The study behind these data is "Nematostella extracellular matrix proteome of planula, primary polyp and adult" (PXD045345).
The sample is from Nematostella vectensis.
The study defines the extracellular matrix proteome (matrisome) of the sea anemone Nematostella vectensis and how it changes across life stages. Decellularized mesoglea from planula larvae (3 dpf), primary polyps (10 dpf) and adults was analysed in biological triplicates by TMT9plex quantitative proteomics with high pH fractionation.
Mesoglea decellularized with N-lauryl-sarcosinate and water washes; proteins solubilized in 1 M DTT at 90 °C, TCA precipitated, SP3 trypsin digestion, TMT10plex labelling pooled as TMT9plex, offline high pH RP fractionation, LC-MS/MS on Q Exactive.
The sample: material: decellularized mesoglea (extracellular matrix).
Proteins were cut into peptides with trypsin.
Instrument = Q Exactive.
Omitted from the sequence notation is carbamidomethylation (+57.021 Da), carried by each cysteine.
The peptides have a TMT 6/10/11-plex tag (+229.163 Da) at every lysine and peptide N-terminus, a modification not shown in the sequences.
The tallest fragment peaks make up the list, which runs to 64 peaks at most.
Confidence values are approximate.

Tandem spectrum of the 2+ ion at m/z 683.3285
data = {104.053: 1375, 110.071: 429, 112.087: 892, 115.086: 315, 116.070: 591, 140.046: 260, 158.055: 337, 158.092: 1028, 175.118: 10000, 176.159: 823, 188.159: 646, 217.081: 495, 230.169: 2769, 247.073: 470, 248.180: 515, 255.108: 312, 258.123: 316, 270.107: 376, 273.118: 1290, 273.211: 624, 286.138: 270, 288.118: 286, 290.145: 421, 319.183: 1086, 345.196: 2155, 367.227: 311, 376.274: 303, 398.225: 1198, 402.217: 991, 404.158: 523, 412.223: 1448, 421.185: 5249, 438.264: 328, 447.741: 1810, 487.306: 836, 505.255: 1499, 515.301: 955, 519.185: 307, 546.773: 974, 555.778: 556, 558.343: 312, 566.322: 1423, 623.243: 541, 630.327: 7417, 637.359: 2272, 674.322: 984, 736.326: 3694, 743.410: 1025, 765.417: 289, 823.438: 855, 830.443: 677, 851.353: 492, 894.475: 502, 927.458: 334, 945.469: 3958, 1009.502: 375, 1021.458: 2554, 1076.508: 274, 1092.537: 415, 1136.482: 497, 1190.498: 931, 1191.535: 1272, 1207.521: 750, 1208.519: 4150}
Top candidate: DGLDISDMDR
Assignment confidence: 99%
PTMs: only the fixed ones
Monoisotopic mass: 1364.6445 Da
Error: -1.5 ppm
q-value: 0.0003
Protein: Septin-type G domain-containing protein (NEMVEDRAFT_v1g240575, A7RTI7)
Location: 120-129
Protein's organism: Nematostella vectensis
Explained peaks: {"imm M": 104.05, "imm R-NH3": 112.09, "y(1)-NH3": 158.09, "y(1)": 175.12, "intact tag": 230.17, "int DM": 247.07, "y(2)-NH3": 273.12, "int GLD": 286.14, "y(2)": 290.15, "b(1)": 345.20, "b(2)": 402.22, "y(3)-NH3": 404.16, "y(3)": 421.19, "a(3)": 487.31, "b(3)": 515.30, "y(4)-NH3": 519.19, "y(5)": 623.24, "b(4)": 630.33, "precursor-H2O(2+)": 674.32, "y(6)": 736.33, "b(5)": 743.41, "b(6)": 830.44, "y(7)": 851.35, "b(7)-H2O": 927.46, "b(7)": 945.47, "y(9)": 1021.46, "b(8)": 1076.51, "b(9)": 1191.54}